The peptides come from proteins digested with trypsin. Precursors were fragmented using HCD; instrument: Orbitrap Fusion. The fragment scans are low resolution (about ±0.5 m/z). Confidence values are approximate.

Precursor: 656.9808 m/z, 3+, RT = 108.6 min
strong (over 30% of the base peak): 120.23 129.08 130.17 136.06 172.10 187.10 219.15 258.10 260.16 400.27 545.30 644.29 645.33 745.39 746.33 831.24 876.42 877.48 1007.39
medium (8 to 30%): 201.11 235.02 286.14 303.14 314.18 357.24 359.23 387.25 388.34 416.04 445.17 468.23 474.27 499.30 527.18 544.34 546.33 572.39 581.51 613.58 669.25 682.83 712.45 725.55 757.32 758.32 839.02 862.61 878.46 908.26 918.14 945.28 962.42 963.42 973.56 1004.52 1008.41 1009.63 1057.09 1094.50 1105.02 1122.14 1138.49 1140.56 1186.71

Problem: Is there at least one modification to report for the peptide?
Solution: No reportable modification.

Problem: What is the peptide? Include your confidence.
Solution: GNMSQAELMMMTVADVIK [almost certain, 99%]

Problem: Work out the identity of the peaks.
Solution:
mz,ion
129.08,y1-H2O
172.10,b2
260.16,y2
303.14,b3
359.23,y3
474.27,y4
545.30,y5
546.33,y5 iso1
644.29,y6
745.39,y7
831.24,b8
876.42,y8
962.42,b9
1007.39,y9
1138.49,y10

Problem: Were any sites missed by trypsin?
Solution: Zero.

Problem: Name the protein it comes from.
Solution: Elongator complex protein 3 (elp3, Q5HZM6), residues 9 to 26.